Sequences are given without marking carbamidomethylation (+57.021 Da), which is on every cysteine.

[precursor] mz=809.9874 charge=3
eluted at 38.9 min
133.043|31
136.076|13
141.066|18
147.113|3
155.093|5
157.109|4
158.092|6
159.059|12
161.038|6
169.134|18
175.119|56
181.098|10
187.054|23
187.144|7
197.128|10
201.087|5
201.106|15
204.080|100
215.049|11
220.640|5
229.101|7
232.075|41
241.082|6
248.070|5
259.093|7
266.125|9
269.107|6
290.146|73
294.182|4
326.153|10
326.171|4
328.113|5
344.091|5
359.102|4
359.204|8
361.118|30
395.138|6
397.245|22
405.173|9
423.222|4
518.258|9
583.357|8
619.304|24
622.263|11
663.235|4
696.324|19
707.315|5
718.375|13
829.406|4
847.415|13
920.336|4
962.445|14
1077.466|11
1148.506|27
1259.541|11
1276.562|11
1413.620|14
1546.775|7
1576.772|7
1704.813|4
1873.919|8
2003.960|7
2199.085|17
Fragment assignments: [(204.080, "a2"), (290.146, "y2"), (175.119, "y1"), (232.075, "b2"), (133.043, "a1"), (361.118, "b3"), (1148.506, "y10"), (619.304, "y5"), (962.445, "y8"), (1413.620, "y12"), (847.415, "y7"), (718.375, "y6"), (1077.466, "y9"), (1259.541, "y11-NH3"), (1276.562, "y11"), (518.258, "y4"), (405.173, "y3"), (266.125, "int. HQ"), (259.093, "int. EE"), (395.138, "int. SCF"), (269.107, "int. MH"), (241.082, "int. EE-H2O"), (158.092, "y1-NH3"), (201.087, "int. AE"), (248.070, "int. SC"), (707.315, "y12²⁺"), (829.406, "y7-H2O"), (157.109, "y1-H2O")]
Top hit: CAEESCFMHQADDEVTLDDR, probability 99%
PTMs: only the fixed ones | Share of listed intensity explained: 63% | Bond coverage: 14 of 19 | Organism: Equus caballus | Order taken from the database: C1-A2, E4-M8

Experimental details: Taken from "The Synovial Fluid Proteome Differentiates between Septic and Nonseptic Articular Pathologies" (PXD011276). Origin (species): Equus caballus. Recorded for this sample: material: synovial fluid; health: healthy; collection: post mortem, abattoir; extract: ProteoMiner low-abundance protein enrichment, on-bead tryptic digest. Proteolysis: trypsin. Mass spectrometer: Q Exactive.